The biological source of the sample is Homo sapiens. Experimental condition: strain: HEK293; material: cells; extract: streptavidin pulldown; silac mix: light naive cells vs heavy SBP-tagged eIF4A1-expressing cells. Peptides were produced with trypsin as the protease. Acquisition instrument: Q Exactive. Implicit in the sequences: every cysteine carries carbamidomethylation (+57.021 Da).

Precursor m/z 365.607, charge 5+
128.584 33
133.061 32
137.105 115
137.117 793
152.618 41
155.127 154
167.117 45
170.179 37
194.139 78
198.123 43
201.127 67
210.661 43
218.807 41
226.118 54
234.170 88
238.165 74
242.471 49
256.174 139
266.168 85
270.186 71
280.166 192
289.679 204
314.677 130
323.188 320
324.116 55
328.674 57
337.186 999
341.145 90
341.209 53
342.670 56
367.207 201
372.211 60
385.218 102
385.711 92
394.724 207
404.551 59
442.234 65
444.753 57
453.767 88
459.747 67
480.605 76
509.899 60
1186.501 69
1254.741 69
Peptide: R[+10.0083]R[+10.0083]PENPK[+8.0142]PQDGK[+8.0142]ETK[+8.0142]
Match probability: 0.99
Formula: C44[13C]30H126N12[15N]14O25; Calculated monoisotopic mass: 1822.9979 Da; Explained intensity: 66%; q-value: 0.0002; From protein: Y-box-binding protein 1 (YBX1, P67809); Precursor neutral mass: 1822.999 Da; Order not shown by the fragments: P3-E4, P8-D10, G11-K12
Labelled peaks:
| m/z | ion |
|---|---|
| 137.117 | y1-H2O |
| 155.127 | y1 |
| 167.117 | b2^2+ |
| 194.139 | internal GK[+8.0142] |
| 198.123 | internal PQ-CO |
| 226.118 | internal PQ |
| 234.170 | internal PK[+8.0142] |
| 238.165 | y2-H2O |
| 256.174 | y2 |
| 280.166 | b4^2+ |
| 289.679 | y5^2+ |
| 328.674 | b5-NH3^2+ |
| 337.186 | b5^2+ |
| 341.145 | internal PEN |
| 367.207 | y3-H2O |
| 385.218 | y3 |
| 385.711 | b6^2+ |
| 453.767 | b7^2+ |
| 459.747 | y8^2+ |
| 480.605 | b12^3+ |